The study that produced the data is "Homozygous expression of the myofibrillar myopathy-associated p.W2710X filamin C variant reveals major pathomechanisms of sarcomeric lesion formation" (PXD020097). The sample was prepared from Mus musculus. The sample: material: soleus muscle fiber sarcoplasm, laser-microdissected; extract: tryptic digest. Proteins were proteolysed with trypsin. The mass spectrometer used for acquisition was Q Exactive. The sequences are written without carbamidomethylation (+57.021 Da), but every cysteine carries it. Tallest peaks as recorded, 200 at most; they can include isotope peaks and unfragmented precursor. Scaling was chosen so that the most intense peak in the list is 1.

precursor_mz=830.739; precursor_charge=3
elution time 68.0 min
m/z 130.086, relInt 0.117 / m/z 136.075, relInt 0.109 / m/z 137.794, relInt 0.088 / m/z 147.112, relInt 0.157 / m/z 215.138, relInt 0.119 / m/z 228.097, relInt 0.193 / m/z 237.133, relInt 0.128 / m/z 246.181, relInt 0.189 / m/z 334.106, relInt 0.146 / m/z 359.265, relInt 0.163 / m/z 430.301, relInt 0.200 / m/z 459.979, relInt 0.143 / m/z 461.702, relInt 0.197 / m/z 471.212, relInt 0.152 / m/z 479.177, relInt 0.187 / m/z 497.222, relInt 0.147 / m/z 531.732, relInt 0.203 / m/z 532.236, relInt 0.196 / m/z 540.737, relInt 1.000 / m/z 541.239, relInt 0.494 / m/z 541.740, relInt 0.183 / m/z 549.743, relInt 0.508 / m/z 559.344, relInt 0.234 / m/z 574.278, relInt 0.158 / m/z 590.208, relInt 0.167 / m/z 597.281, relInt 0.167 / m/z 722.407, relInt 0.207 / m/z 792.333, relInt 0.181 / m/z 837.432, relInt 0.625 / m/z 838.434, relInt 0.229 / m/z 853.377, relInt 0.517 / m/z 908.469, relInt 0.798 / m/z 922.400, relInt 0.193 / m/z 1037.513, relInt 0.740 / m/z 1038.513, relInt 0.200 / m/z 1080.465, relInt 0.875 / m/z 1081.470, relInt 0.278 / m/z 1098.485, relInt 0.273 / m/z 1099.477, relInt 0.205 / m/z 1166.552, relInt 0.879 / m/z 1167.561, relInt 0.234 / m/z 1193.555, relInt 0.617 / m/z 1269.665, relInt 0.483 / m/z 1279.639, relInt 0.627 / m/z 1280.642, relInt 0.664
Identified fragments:
| m/z | ion |
|---|---|
| 130.086 | y1-NH3 |
| 136.075 | b2++ |
| 147.112 | y1 |
| 246.181 | y2 |
| 359.265 | y3 |
| 430.301 | y4 |
| 461.702 | b9-H2O++ |
| 479.177 | EADY internal |
| 497.222 | b10-H2O++ |
| 540.737 | b11-H2O++ |
| 541.239 | b11-H2O++ isotope |
| 541.740 | b11-H2O++ 2nd isotope |
| 549.743 | b11++ |
| 559.344 | y5 |
| 597.281 | b12-H2O++ |
| 722.407 | y6 |
| 837.432 | y7 |
| 838.434 | y7 isotope |
| 853.377 | b8 |
| 908.469 | y8 |
| 922.400 | b9-H2O |
| 1037.513 | y9 |
| 1038.513 | y9 isotope |
| 1080.465 | b11-H2O |
| 1081.470 | b11-H2O isotope |
| 1098.485 | b11 |
| 1166.552 | y10 |
| 1167.561 | y10 isotope |
| 1193.555 | b12-H2O |
| 1279.639 | y11 |
| 1280.642 | y11 isotope |
Plausible peptides:
1. NK[+27.9949]HGETSASASLLEEADYEALVK (confidence 0.80)
2. [+27.9949]-NKHGETSASASLLEEADYEALVK (confidence 0.10)
Positional isomers that this scan does not fully resolve.
Source protein: Titin (Ttn, A2ASS6)
Residues: 1162-1184
Taxon: Mus musculus
Observed mass: 2489.195 Da